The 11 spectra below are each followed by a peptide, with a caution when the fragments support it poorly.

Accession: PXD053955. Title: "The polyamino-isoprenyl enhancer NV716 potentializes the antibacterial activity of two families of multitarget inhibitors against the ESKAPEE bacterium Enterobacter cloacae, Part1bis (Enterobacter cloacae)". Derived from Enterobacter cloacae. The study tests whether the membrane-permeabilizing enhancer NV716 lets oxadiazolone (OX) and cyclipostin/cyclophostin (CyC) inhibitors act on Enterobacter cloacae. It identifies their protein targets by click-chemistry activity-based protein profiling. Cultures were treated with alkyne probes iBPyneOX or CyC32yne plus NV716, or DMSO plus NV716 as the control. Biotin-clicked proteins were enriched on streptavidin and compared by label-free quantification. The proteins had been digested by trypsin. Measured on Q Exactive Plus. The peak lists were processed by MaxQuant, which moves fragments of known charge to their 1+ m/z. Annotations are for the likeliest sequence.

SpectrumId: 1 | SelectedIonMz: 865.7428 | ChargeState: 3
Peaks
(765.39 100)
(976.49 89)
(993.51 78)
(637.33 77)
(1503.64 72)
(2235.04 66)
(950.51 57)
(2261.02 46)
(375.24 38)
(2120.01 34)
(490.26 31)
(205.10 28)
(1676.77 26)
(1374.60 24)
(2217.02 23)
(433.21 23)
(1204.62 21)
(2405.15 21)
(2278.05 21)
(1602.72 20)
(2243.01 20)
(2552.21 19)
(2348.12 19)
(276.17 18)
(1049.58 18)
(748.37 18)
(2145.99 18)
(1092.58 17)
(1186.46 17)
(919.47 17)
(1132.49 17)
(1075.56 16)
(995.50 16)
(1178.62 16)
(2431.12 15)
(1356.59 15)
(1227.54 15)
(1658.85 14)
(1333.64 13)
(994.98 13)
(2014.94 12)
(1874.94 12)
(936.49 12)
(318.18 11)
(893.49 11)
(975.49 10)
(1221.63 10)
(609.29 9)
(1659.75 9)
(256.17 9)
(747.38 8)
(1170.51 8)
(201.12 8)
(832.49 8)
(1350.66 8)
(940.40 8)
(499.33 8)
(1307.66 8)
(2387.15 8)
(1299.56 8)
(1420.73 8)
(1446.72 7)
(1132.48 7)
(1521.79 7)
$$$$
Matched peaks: 276.17 (y2+ +TR); 375.24 (y3+ +V); 490.26 (y4+ +D); 637.33 (y5+ +F); 765.39 (y6+ +Q); 936.49 (y7+ +K[Carbamyl]); 993.51 (y8+ +G); 1092.58 (y9+ +V); 1221.63 (y10+ +E); 1350.66 (y11+ +E); 2278.05 (y19+); 205.10 (b2+ +FG); 318.18 (b3+ +I); 433.21 (b4+ +D); 1132.48 (b10+); 1374.60 (b12+ +LE); 1503.64 (b13+ +E); 1602.72 (b14+ +V); 1659.75 (b15+ +G); 747.38 (y6-H2O+); 748.37 (y6-NH3+); 919.47 (y7-NH3+); 976.49 (y8-NH3+); 1075.56 (y9-NH3+); 1333.64 (y11-NH3+); 1446.72 (y12-NH3+); 2014.94 (y17-NH3+); 2145.99 (y18-NH3+); 2261.02 (y19-NH3+); 2431.12 (y21-NH3+); 1227.54 (b11-H2O+); 1356.59 (b12-H2O+); 201.12 (internal VT)
Peptide: FGIDMNTDHTLEEVGK[Carbamyl]QFDVTR - very likely

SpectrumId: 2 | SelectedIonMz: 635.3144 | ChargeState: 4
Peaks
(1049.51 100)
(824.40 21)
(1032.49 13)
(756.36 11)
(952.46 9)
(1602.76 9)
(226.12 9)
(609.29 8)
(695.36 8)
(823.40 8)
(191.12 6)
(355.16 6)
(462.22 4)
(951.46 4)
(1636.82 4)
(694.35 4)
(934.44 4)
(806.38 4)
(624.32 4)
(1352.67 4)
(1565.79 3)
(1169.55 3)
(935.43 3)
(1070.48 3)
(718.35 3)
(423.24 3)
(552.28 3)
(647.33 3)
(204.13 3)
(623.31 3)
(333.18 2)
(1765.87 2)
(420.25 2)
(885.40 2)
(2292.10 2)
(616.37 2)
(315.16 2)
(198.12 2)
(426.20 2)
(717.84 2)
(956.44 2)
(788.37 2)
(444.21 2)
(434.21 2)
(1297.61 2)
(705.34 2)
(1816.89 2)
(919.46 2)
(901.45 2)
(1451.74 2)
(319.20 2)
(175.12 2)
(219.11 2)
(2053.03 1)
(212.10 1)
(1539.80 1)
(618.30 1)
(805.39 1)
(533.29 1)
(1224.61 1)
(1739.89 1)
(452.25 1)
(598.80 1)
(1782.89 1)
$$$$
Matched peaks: 204.13 (y2+ +GK); 333.18 (y3+ +E); 462.22 (y4+ +E); 609.29 (y5+ +F); 756.36 (y6+ +F); 885.40 (y7+ +E); 956.44 (y8+ +A); 1070.48 (y9+ +N); 1169.55 (y10+ +V); 1297.61 (y11+ +Q); 717.84 (y12++ +H); 1602.76 (y14+ +PA); 1816.89 (y16+ +TI); 2053.03 (y18+ +HV); 1782.89 (b16+); 315.16 (y3-H2O+); 444.21 (y4-H2O+); 2292.10 (y20-H2O+); 212.10 (b2-NH3+); 705.34 (b6-NH3+); 805.39 (b7-H2O+); 806.38 (b7-NH3+); 919.46 (b8-NH3+); 1224.61 (b11-NH3+); 1352.67 (b12-NH3+); 1451.74 (b13-NH3+); 1565.79 (b14-NH3+); 1636.82 (b15-NH3+); 1765.87 (b16-NH3+); 434.21 (internal PAHQ); 533.29 (internal PAHQV); 647.33 (internal PAHQVN)
Peptide: GK[Carbamyl]EQHVTIPAHQVNAEFFEEGK - toss-up / [Carbamyl]-GKEQHVTIPAHQVNAEFFEEGK - long shot

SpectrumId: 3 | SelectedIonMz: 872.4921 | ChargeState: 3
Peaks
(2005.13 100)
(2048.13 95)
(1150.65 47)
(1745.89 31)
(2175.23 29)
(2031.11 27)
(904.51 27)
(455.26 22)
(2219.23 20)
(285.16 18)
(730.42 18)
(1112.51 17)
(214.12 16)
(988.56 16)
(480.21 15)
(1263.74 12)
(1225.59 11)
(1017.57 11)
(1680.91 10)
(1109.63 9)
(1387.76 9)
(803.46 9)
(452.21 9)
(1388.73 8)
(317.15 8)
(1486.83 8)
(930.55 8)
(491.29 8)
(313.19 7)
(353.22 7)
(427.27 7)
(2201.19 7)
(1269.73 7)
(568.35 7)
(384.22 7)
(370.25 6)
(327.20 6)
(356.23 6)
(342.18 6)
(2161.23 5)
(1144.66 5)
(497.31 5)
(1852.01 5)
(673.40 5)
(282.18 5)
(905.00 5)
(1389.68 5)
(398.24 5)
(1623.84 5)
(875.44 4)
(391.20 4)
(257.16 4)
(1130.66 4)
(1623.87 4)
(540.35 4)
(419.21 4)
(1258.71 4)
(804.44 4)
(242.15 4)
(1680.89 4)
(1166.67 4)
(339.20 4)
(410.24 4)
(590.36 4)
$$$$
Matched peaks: 673.40 (y7+); 730.42 (y8+ +G); 930.55 (y10+ +SL); 1017.57 (y11+ +S); 1130.66 (y12+ +L); 1258.71 (y13+ +Q); 1387.76 (y14+ +E); 1486.83 (y15+ +V); 1623.87 (y16+ +H); 1680.91 (y17+ +G); 1852.01 (y18+ +K[Carbamyl]); 2048.13 (y20+ +PV); 2161.23 (y21+ +I); 1109.63 (y22++ +G); 214.12 (b3+ +AAA); 285.16 (b4+ +A); 398.24 (b5+ +L); 455.26 (b6+ +G); 568.35 (b7+ +I); 2031.11 (y20-NH3+); 2201.19 (y22-NH3+); 257.16 (a4+); 370.25 (a5+); 427.27 (a6+); 540.35 (a7+); 242.15 (internal ALG); 313.19 (internal AALG); 327.20 (internal AAAL)
Peptide: AAAALGIPVK[Carbamyl]GHVEQLSSLGGAALVSR - likely

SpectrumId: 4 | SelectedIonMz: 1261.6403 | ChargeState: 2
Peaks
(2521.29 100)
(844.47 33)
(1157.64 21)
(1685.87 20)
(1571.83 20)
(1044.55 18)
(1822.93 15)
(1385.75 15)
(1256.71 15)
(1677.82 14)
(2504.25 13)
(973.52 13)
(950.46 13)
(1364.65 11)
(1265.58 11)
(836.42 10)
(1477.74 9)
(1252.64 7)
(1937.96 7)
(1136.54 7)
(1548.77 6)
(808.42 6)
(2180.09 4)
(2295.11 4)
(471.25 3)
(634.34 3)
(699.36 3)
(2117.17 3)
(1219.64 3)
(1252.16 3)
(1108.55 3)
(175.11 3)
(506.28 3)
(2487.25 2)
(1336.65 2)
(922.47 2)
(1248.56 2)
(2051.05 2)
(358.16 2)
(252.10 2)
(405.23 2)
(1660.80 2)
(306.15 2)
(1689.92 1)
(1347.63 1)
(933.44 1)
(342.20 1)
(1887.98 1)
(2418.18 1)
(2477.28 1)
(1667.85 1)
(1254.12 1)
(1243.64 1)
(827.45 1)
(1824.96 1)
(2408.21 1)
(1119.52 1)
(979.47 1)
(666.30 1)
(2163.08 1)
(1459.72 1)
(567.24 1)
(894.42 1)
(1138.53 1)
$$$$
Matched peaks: 405.23 (y3+ +VMR); 506.28 (y4+ +T); 634.34 (y5+ +Q); 844.47 (y7+ +PI); 973.52 (y8+ +E); 1044.55 (y9+ +A); 1157.64 (y10+ +L); 1256.71 (y11+ +V); 1385.75 (y12+ +E); 1571.83 (y13+ +W); 1685.87 (y14+ +N); 1822.93 (y15+ +H); 1937.96 (y16+ +D); 2051.05 (y17+ +L); 2180.09 (y18+ +E); 2295.11 (y19+ +D); 2408.21 (y20+ +L); 342.20 (b3+ +LLD); 471.25 (b4+ +E); 699.36 (b6+ +LD); 836.42 (b7+ +H); 950.46 (b8+ +N); 1136.54 (b9+ +W); 1265.58 (b10+ +E); 1364.65 (b11+ +V); 1477.74 (b12+ +L); 1548.77 (b13+ +A); 1677.82 (b14+ +E); 827.45 (y7-NH3+); 1667.85 (y14-H2O+); 933.44 (b8-NH3+); 1119.52 (b9-NH3+); 1248.56 (b10-NH3+); 1347.63 (b11-NH3+); 1459.72 (b12-H2O+); 1660.80 (b14-NH3+); 808.42 (a7+); 922.47 (a8+); 1108.55 (a9+); 1336.65 (a11+); 2521.29 (parent+); 358.16 (internal LDE); 567.24 (internal HNWE)
Peptide: LLDELDHNWEVLAEPIQTVMR at M+1 - near certain

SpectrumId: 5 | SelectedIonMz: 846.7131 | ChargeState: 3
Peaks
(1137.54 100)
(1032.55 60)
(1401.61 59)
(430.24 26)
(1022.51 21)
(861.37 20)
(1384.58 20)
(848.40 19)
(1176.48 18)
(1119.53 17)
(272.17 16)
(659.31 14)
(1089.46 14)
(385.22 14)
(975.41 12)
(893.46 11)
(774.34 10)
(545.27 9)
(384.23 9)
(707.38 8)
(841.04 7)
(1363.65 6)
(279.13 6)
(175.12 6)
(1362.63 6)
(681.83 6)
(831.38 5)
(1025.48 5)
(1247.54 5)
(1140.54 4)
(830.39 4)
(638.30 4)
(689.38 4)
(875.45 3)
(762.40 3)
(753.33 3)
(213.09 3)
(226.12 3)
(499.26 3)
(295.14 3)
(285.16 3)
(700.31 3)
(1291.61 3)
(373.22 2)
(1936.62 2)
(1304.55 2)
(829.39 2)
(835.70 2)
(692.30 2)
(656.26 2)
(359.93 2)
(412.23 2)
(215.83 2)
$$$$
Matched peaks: 175.12 (y1+ +R); 272.17 (y2+ +P); 373.22 (y3+ +T); 430.24 (y4+ +G); 545.27 (y5+ +N[Deamidated]); 659.31 (y6+ +N); 774.34 (y7+ +D); 861.37 (y8+ +S); 975.41 (y9+ +N); 1089.46 (y10+ +N); 1176.48 (y11+ +S); 1247.54 (y12+ +A); 1304.55 (y13+ +G); 1401.61 (y14+ +P); 385.22 (b3+ +EVR); 707.38 (b7+); 893.46 (b8+ +W); 1022.51 (b9+ +E); 1137.54 (b10+ +D); 1291.61 (b12+ +PG); 681.83 (b13++ +A); 412.23 (y4-H2O+); 1384.58 (y14-NH3+); 692.30 (y14-H2O++); 689.38 (b7-H2O+); 875.45 (b8-H2O+); 1119.53 (b10-H2O+); 830.39 (b16-H2O++); 841.04 (parent-NH3+++); 213.09 (internal DP); 226.12 (internal PAG)
Peptide: EVRPPAGWEDPGASNNSDNN[Deamidated]GTPR - near certain

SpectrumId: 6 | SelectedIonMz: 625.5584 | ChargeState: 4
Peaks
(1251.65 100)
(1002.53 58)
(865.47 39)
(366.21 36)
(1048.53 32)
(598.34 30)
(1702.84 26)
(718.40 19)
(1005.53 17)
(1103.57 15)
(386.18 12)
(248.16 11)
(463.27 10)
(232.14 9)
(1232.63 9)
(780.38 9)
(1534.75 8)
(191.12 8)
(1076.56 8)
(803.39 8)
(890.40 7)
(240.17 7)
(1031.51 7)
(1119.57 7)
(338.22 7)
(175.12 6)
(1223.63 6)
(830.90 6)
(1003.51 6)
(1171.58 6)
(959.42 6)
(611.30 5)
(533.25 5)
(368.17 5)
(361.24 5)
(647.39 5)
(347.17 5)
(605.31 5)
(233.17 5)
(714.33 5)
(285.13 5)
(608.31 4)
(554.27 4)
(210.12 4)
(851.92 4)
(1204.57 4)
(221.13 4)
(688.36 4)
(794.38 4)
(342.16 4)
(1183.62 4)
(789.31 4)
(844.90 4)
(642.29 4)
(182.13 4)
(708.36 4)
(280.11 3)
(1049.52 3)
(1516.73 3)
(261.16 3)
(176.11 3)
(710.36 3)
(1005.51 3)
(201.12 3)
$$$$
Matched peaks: 175.12 (y1+ +R); 780.38 (y6+); 1048.53 (y8+ +PK[Carbamyl]); 1119.57 (y9+ +A); 714.33 (b7+); 1031.51 (y8-NH3+); 851.92 (b15-NH3++)
Peptide: EALDDLGVC[Carbamidomethyl]FLFAPK[Carbamyl]YHTGFR - long shot

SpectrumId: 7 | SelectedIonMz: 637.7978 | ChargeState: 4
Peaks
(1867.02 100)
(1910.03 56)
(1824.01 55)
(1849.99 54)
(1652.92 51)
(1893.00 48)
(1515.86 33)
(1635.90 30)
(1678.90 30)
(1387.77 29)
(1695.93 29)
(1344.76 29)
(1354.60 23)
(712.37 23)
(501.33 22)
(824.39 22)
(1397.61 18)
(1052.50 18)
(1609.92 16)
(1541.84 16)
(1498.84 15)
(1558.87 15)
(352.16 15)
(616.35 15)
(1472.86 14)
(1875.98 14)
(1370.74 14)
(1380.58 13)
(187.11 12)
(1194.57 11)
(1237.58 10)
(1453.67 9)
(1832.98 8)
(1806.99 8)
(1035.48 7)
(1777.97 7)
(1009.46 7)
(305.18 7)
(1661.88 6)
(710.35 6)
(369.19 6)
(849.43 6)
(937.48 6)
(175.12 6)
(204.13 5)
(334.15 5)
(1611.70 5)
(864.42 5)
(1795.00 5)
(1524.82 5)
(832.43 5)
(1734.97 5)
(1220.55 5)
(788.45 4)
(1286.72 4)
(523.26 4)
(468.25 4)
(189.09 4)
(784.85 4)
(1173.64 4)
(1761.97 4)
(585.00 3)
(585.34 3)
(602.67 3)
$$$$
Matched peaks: 204.13 (y2+ +GK); 305.18 (y3+ +T); 468.25 (y4+ +Y); 712.37 (y6+ +PF); 849.43 (y7+ +H); 1009.46 (y8+ +C[Carbamidomethyl]); 1237.58 (y10+ +GK[Carbamyl]); 1397.61 (y11+ +C[Carbamidomethyl]); 1611.70 (y13+ +DV); 189.09 (b2+ +ST); 710.35 (b7+); 824.39 (b8+ +N); 937.48 (b9+ +L); 1052.50 (b10+ +D); 187.11 (y2-NH3+); 1220.55 (y10-NH3+); 1380.58 (y11-NH3+); 1035.48 (b10-NH3+)
Peptide: STVGHDLNLDVC[Carbamidomethyl]GK[Carbamyl]C[Carbamidomethyl]HPFYTGK - very likely

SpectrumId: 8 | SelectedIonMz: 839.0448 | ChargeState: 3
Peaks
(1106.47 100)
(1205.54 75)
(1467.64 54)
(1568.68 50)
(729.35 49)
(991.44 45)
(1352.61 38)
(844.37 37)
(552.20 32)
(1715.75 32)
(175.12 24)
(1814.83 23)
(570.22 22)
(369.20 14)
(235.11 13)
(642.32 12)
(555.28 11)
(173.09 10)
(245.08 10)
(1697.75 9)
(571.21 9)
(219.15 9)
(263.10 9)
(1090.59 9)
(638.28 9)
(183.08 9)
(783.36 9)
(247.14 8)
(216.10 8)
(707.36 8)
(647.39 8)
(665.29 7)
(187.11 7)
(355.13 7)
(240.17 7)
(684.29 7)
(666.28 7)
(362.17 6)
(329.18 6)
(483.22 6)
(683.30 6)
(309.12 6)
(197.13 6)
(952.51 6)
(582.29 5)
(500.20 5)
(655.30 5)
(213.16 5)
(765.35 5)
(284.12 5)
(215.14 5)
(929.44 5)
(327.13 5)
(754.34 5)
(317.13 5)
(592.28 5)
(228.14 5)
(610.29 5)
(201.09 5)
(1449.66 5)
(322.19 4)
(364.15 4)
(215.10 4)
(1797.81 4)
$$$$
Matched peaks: 175.12 (y1+ +R); 369.20 (y3+ +GH); 555.28 (y4+ +W); 642.32 (y5+ +S); 729.35 (y6+ +S); 844.37 (y7+ +D); 991.44 (y8+ +F); 1106.47 (y9+ +D); 1205.54 (y10+ +V); 1352.61 (y11+ +F); 1467.64 (y12+ +N[Deamidated]); 1568.68 (y13+ +T); 1715.75 (y14+ +F); 1814.83 (y15+ +V); 201.09 (b2+ +EA); 1697.75 (y14-H2O+); 1797.81 (y15-NH3+); 183.08 (b2-H2O+); 355.13 (b4-H2O+); 570.22 (b6-H2O+); 683.30 (b7-H2O+); 684.29 (b7-NH3+); 783.36 (b8-NH3+); 929.44 (b9-H2O+); 173.09 (a2+); 187.11 (internal VD-CO); 197.13 (internal TI-H2O); 213.16 (internal IV); 215.10 (internal VD); 215.14 (internal TI); 216.10 (internal NT); 219.15 (internal VF-CO); 235.11 (internal N[Deamidated]F-CO); 247.14 (internal VF); 263.10 (internal N[Deamidated]F); 329.18 (internal NTI); 364.15 (internal FTN[Deamidated])
Peptide: EAGDNTIVFTN[Deamidated]FVDFDSSWGHR - near certain

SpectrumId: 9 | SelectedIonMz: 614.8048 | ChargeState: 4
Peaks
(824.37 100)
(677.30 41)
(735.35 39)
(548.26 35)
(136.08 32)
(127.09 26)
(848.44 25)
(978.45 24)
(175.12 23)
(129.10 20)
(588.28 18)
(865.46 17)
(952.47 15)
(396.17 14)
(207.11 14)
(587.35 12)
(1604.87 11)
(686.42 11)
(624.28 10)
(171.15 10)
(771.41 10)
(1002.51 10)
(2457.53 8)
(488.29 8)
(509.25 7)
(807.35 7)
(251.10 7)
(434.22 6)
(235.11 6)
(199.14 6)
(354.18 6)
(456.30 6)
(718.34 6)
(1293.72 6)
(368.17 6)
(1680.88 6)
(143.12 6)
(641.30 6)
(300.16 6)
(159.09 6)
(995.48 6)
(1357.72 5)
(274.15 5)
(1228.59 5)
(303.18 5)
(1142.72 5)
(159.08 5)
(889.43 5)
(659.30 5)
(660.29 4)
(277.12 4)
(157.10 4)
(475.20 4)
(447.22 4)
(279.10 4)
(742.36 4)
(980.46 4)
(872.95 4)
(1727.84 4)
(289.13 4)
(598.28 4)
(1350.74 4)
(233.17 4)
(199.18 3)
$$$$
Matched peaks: 175.12 (y1+ +R); 456.30 (y4+ +PAI); 1357.72 (y12+); 872.95 (y16++); 235.11 (b2+ +AY); 1293.72 (y12-CH4SO+); 1350.74 (y13-CH4SO+); 1680.88 (y16-CH4SO+); 1727.84 (y16-NH3+); 995.48 (y18-NH3++); 207.11 (a2+); 136.08 (Imm-Y); 159.09 (Imm-W)
Peptide: AYVDYVGSWGPM[Oxidation]VLGHNHPAIR at M+1 - long shot

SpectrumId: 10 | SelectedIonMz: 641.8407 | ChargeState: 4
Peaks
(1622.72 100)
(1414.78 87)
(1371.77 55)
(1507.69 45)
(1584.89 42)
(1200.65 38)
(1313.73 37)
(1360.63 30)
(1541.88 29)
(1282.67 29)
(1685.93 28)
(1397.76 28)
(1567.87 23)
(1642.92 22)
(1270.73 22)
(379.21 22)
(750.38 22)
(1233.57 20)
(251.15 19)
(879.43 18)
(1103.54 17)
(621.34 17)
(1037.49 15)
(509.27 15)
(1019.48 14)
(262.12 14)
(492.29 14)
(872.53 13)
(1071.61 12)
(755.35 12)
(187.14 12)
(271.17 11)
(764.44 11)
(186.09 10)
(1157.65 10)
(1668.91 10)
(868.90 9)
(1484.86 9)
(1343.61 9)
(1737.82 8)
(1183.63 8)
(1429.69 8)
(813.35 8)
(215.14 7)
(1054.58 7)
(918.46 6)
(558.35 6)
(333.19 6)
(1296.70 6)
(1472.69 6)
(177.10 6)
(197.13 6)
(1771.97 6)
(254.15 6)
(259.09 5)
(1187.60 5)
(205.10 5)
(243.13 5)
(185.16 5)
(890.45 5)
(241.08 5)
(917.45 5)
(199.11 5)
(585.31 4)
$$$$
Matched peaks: 558.35 (y4+); 1071.61 (y8+); 1200.65 (y9+ +E); 1313.73 (y10+ +I); 1414.78 (y11+ +T); 764.44 (y12++ +L); 1584.89 (y13+ +G); 1685.93 (y14+ +T); 251.15 (b2+ +LH); 379.21 (b3+ +Q); 492.29 (b4+ +I); 621.34 (b5+ +E); 750.38 (b6+ +E); 879.43 (b7+ +E); 1037.49 (b9+ +TG); 1054.58 (y8-NH3+); 1183.63 (y9-NH3+); 1296.70 (y10-NH3+); 1397.76 (y11-NH3+); 1567.87 (y13-NH3+); 1668.91 (y14-NH3+); 1019.48 (b9-H2O+); 1282.67 (parent++); 187.14 (internal LT-CO); 197.13 (internal LT-H2O); 215.14 (internal LT); 241.08 (internal EE-H2O); 243.13 (internal IE); 259.09 (internal EE)
Peptide: LHQIEEETGLTIEQVK[Carbamyl]DINRR - very likely

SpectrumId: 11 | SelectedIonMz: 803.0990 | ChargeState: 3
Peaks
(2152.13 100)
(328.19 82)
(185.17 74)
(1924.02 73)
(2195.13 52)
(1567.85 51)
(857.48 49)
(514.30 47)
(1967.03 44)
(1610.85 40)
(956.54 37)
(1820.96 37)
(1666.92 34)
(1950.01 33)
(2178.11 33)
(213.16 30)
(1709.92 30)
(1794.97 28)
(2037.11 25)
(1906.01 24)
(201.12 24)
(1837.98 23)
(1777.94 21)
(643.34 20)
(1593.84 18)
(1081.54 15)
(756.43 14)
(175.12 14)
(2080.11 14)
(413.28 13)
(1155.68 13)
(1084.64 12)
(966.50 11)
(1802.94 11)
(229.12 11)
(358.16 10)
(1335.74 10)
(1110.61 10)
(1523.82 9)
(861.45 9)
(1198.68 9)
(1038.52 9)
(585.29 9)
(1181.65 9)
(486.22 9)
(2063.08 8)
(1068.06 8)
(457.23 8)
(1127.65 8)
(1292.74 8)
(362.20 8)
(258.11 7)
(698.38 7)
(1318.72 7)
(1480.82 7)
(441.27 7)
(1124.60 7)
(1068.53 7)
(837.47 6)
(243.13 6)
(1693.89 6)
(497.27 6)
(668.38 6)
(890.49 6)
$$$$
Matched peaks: 175.12 (y1+ +R); 514.30 (y4+ +PLE); 643.34 (y5+ +E); 756.43 (y6+ +L); 857.48 (y7+ +T); 956.54 (y8+ +V); 1127.65 (y9+ +K[Carbamyl]); 1198.68 (y10+ +A); 1335.74 (y11+ +H); 1523.82 (y13+ +ST); 1610.85 (y14+ +S); 1709.92 (y15+ +V); 1837.98 (y16+ +Q); 1967.03 (y17+ +E); 2080.11 (y18+ +I); 2195.13 (y19+ +D); 213.16 (b2+ +LV); 328.19 (b3+ +D); 441.27 (b4+ +I); 698.38 (b6+ +EQ); 497.27 (y4-NH3+); 1110.61 (y9-NH3+); 1181.65 (y10-NH3+); 1318.72 (y11-NH3+); 1820.96 (y16-NH3+); 1950.01 (y17-NH3+); 2063.08 (y18-NH3+); 2178.11 (y19-NH3+); 185.17 (a2+); 413.28 (a4+); 201.12 (internal VT); 229.12 (internal DI); 243.13 (internal IE); 258.11 (internal EQ); 358.16 (internal DIE); 457.23 (internal VDIE); 486.22 (internal DIEQ)
Peptide: LVDIEQVSSTHAK[Carbamyl]VTLEPLER - very likely